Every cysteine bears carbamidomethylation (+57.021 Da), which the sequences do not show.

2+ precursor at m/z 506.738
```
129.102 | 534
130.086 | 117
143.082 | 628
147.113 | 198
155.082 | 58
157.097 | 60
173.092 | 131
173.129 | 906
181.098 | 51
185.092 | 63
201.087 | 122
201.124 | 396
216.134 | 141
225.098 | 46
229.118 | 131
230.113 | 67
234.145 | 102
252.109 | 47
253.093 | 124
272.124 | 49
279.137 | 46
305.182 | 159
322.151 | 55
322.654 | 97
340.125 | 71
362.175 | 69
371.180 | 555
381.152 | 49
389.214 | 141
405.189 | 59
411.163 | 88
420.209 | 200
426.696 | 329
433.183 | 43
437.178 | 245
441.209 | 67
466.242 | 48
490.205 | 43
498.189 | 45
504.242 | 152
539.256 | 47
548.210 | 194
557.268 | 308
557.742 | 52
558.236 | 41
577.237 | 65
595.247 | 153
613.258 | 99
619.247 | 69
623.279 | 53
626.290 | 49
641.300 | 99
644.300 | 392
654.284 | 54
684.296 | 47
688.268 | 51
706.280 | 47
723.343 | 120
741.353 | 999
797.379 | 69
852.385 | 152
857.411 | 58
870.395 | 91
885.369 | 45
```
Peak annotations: 741.35: y7, 143.08: b1, 371.18: y7^2, 129.10: y1-H2O, 644.30: y6, 426.70: y8-H2O^2, 557.27: y5, 437.18: int PSHD, 420.21: y4, 147.11: y1, 305.18: y3, 595.25: int PSHDAS, 852.39: y8-H2O, 216.13: y2-H2O, 253.09: int HD, 723.34: y7-H2O, 130.09: y1-NH3, 234.15: y2, 322.65: y6^2, 870.40: y8, 411.16: int SHDA, 340.13: int SHD, 362.18: y7-H2O^2, 185.09: int PS, 157.10: int PS-CO, 322.15: int PSH, 272.12: b2, 626.29: y6-H2O, 539.26: y5-H2O, 279.14: y5^2, 225.10: int SH
Top candidate: [+43.0058]-VEPSHDASK
Reliability: 0.99
Mods: carbamylation on the N-terminus
Chemical formula: C41H65N13O17
Calculated mass: 1011.4621 Da
Intensity explained: 64%
From protein: Filamin-A (FLNA, P21333)
Neutral mass: 1011.461 Da

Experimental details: The sample derives from Homo sapiens. Experimental condition: clinical group: histologically normal; time: adult; material: monocytes; extract: basic reversed-phase peptide fractionation; method: basic reversed-phase fractionation, LTQ Orbitrap Elite; fraction: 04. The protease here was trypsin. The experiment used HCD for fragmentation.